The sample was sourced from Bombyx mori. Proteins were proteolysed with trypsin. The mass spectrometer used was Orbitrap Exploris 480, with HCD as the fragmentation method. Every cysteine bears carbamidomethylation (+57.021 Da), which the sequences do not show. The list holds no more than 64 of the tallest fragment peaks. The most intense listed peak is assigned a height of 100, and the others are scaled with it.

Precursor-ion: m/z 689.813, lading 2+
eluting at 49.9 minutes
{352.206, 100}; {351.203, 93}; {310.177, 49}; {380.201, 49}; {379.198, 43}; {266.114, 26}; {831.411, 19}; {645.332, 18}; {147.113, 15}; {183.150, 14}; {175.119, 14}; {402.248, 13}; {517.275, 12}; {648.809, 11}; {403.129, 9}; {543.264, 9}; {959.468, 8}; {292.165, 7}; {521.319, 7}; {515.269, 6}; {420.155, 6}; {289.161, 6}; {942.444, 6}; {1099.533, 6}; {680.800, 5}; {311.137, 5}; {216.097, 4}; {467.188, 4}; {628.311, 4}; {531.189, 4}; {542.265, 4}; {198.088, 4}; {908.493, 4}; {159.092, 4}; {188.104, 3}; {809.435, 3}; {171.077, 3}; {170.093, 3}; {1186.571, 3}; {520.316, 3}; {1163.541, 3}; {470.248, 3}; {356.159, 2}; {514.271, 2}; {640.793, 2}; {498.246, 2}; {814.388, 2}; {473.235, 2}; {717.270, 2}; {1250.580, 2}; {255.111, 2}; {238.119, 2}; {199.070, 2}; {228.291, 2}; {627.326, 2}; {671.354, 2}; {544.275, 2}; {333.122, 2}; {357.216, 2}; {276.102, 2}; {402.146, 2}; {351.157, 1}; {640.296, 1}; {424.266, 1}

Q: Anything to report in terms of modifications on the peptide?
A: Yes. To be listed: oxidation on M4.

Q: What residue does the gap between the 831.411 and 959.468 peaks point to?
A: The interval measures 128.057 and matches glutamine (Q), residue mass 128.059.

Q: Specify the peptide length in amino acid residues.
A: Length: 11 residues.

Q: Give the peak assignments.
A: y6 at 831.411, y5 at 645.332, y1 at 175.119, y3 at 402.248, y4 at 517.275, b4-NH3 at 403.129, y7 at 959.468, b4 at 420.155, y2 at 289.161, y7-NH3 at 942.444, y9-CH4SO at 1099.533, p-H2O++ at 680.800, b2 at 216.097, y5-NH3 at 628.311, b5-NH3 at 531.189, b2-H2O at 198.088, imm(W) at 159.092, a2 at 188.104, y9 at 1163.541, b4-CH4SO at 356.159, y6-NH3 at 814.388, b6-NH3 at 717.270, y10 at 1250.580, b3-H2O at 255.111, b2-NH3 at 199.070, y5-H2O at 627.326, int GM[Oxidation]Q at 333.122, b4-H2O at 402.146

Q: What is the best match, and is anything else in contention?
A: QSGM[Oxidation]QWQDLNR (very strong)